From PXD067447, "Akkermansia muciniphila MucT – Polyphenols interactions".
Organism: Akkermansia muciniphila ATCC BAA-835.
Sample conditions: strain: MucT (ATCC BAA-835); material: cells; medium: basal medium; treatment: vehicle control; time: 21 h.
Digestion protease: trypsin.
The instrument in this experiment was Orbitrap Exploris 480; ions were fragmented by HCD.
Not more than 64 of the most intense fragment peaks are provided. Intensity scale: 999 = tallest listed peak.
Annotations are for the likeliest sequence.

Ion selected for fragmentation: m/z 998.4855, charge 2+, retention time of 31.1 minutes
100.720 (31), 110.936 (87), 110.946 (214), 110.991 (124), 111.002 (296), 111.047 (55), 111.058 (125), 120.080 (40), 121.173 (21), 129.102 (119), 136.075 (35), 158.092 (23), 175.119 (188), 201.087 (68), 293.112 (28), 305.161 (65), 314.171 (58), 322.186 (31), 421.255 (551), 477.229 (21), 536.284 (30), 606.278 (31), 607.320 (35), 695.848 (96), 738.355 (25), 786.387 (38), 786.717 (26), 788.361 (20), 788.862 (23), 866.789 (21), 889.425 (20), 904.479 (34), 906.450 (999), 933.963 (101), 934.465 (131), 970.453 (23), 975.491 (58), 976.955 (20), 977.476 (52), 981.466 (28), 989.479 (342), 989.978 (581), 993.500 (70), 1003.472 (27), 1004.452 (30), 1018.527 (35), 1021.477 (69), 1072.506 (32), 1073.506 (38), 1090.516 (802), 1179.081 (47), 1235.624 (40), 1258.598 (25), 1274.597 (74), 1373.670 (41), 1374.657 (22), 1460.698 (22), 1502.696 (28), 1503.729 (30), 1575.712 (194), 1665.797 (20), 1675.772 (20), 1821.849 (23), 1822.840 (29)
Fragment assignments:
906.450,y8
1090.516,b9
989.978,precursor-17(2+)
421.255,y3
989.479,precursor-18(2+)
1575.712,b14
175.119,y1
934.465,y16(2+) isotope
933.963,y16(2+)
695.848,y12(2+)
1274.597,y11-17
1021.477,y9
201.087,b2
305.161,y2-17
314.171,b3
975.491,b8
1373.670,y12-17
120.080,Imm-F
1073.506,b9-18 isotope
136.075,Imm-Y
607.320,y5
1072.506,b9-18
606.278,b5
322.186,y2
536.284,y4
1004.452,y9-17
1822.840,b16 isotope
293.112,int YE
1502.696,y13-17
1003.472,y9-18
1258.598,b11
738.355,y6
158.092,y1-17
1821.849,b16
788.862,b14(2+) isotope
889.425,y8-17
788.361,b14(2+)
Best hit: EAIYEVNRDPAMADVFR 99%
Molecular formula: C87H134N24O28S
Monoisotopic mass: 1994.9520 Da
Mass error: +2.2 ppm
Backbone bonds with an ion: 12 of 16
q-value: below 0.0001
Protein match: Beta-galactosidase (Amuc_1686, B2UM60)
Protein positions: 606-622
Taxon: Akkermansia muciniphila
Neutral mass: 1994.956 Da